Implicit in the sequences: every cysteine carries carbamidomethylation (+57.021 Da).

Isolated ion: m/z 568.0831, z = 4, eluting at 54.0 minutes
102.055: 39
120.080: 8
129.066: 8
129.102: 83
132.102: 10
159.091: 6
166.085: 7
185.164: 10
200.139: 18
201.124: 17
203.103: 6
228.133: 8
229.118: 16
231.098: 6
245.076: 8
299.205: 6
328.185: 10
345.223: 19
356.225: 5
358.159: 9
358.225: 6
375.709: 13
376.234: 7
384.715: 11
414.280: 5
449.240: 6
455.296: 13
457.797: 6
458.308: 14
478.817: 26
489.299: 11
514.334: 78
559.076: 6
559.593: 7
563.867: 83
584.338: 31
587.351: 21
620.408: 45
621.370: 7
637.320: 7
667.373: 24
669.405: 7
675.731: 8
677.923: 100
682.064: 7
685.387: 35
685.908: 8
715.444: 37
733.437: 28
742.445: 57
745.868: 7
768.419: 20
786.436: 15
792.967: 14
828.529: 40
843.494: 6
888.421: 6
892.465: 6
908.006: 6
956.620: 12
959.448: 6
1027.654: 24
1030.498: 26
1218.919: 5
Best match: AGVKVETTEDLVAKLKEIGRI
ID confidence: 0.99
Modified residues: none | Chemical formula: C100H177N27O32 | Precursor error: -0.9 ppm | Share of listed intensity explained: 81% | Backbone bonds with an ion: 19 of 20 | From protein: Electron transfer flavoprotein subunit beta (ETFB, P38117) | Location: 235-255 | Taxon: Homo sapiens | Neutral mass: 2268.303 Da
Peak assignments: imm. E (102.055), b2 (129.066), y1 (132.102), a3 (200.139), int VE-CO (201.124), int TT (203.103), b3 (228.133), int VE (229.118), int ET (231.098), int ED (245.076), int VAK (299.205), int DLV (328.185), y3 (345.223), b4 (356.225), int EDL (358.159), y6^2 (358.225), b8-H2O^2 (384.715), b9-H2O^2 (449.240), b5 (455.296), y4 (458.308), y8^2 (478.817), y9^2 (514.334), y10^2 (563.867), b6 (584.338), y5 (587.351), y11^2 (620.408), b7-H2O (667.373), y12-NH3^2 (669.405), y12^2 (677.923), b7 (685.387), y6 (715.444), y20^3 (733.437), y13^2 (742.445), b8-H2O (768.419), b8 (786.436), y14^2 (792.967), y7 (828.529), y15^2 (843.494), y16^2 (908.006), y8 (956.620), y9 (1027.654), b10 (1030.498)

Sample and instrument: Sample origin: Homo sapiens. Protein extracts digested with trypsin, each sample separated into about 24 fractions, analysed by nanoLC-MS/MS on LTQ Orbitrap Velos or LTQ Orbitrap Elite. Spectra were acquired by HCD fragmentation.